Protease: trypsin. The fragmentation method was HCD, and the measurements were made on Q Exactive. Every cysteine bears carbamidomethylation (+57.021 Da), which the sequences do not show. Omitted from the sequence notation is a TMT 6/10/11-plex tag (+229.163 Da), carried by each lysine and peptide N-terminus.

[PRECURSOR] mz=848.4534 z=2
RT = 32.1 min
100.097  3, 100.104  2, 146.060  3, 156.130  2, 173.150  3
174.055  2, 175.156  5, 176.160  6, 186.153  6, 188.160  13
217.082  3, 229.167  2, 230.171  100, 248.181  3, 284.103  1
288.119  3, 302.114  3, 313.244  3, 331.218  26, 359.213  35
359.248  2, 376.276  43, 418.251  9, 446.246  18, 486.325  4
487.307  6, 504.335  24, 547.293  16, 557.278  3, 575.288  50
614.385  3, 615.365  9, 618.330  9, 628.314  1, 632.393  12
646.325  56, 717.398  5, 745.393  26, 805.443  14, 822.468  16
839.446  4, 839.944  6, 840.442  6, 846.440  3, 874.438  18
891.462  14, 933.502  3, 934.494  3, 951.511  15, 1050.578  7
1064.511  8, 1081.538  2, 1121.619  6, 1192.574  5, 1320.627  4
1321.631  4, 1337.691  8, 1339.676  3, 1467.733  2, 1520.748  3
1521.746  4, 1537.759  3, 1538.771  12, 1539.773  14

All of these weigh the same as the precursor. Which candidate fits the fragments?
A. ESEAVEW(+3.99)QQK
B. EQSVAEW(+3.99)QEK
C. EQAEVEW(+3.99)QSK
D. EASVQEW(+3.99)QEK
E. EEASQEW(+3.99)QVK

Final answer: A, ESEAVEW(+3.99)QQK. b and y ions matched in the spectrum: 17 for A, 4 for B, 4 for C, 4 for D and 6 for E.

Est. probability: 90%
Fragment annotation: int. SE = 217.082; intact tag = 230.171; int. SEA = 288.119; a1 = 331.218; b1 = 359.213; y1-NH3 = 359.248; y1 = 376.276; a2 = 418.251; b2 = 446.246; y2-H2O = 486.325; y2-NH3 = 487.307; y2 = 504.335; a3 = 547.293; b3-H2O = 557.278; b3 = 575.288; y3-H2O = 614.385; y3-NH3 = 615.365; a4 = 618.330; b4-H2O = 628.314; y3 = 632.393; b4 = 646.325; a5 = 717.398; b5 = 745.393; y4-NH3 = 805.443; y4 = 822.468; p-H2O^2 = 839.446; p-NH3^2 = 839.944; p-NH3^2+i = 840.442; a6 = 846.440; b6 = 874.438; y5-H2O = 933.502; y5 = 951.511; y6 = 1050.578; b7 = 1064.511; y7 = 1121.619; b8 = 1192.574; b9 = 1320.627; b9+i = 1321.631; y9 = 1337.691